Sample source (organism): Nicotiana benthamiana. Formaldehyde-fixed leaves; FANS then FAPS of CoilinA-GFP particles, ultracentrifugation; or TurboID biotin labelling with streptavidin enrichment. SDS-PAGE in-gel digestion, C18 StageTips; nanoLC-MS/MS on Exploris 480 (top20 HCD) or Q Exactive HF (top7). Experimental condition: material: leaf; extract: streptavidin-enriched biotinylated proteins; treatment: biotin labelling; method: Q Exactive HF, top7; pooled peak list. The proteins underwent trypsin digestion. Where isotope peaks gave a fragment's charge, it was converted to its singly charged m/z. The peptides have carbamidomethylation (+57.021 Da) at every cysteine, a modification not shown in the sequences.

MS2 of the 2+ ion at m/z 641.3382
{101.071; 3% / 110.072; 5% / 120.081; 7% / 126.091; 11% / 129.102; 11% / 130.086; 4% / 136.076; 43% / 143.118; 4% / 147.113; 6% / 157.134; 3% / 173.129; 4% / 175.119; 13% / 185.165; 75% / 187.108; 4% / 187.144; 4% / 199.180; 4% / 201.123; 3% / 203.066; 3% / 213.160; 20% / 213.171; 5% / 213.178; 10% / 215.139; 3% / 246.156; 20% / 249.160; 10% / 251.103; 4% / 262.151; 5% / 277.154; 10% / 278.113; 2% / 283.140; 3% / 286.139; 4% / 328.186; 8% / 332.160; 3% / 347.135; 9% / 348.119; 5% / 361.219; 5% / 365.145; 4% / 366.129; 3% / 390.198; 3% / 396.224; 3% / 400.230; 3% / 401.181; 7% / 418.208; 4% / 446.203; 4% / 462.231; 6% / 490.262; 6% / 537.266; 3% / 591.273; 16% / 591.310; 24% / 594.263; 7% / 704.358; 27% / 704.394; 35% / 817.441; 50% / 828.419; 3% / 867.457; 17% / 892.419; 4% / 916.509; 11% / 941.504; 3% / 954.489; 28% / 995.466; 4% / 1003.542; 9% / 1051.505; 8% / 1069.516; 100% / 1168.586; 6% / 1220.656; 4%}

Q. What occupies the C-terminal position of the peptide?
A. Residue: arginine (R).

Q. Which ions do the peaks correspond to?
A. 136.076: immonium Y, 175.119: y1, 185.165: a2, 187.108: internal VS, 187.144: internal LT-CO, 203.066: internal DS, 213.160: b2, 215.139: internal LT, 249.160: internal YL-CO, 251.103: internal SY, 262.151: y2, 277.154: internal YL, 328.186: b3, 348.119: internal DSY-H2O, 361.219: y3, 366.129: internal DSY, 490.262: y4, 591.310: y5, 704.394: y6, 867.457: y7, 954.489: y8, 1051.505: y9-H2O, 1069.516: y9, 1168.586: y10

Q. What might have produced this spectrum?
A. LVDSYLTEVSR, almost certain, 99%

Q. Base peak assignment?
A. m/z 1069.516 is identified as y9, representing the last 9 residues (DSYLTEVSR), charge 1+.